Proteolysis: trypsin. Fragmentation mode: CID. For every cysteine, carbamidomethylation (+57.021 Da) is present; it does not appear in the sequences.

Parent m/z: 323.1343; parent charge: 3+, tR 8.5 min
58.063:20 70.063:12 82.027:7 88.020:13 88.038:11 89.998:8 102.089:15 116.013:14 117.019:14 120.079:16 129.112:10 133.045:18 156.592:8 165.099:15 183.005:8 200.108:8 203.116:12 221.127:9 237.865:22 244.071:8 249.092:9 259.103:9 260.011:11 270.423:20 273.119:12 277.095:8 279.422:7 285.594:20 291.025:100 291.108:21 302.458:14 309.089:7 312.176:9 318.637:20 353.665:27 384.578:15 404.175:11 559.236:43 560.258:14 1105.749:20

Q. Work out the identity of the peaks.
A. {"120.079": "imm F", "129.112": "imm R", "133.045": "a1", "156.592": "y2 2+", "200.108": "y3 2+", "244.071": "b2-H2O", "312.176": "y2", "404.175": "y6 2+", "559.236": "y4"}

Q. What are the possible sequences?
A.
1. CTFCSHR | 98%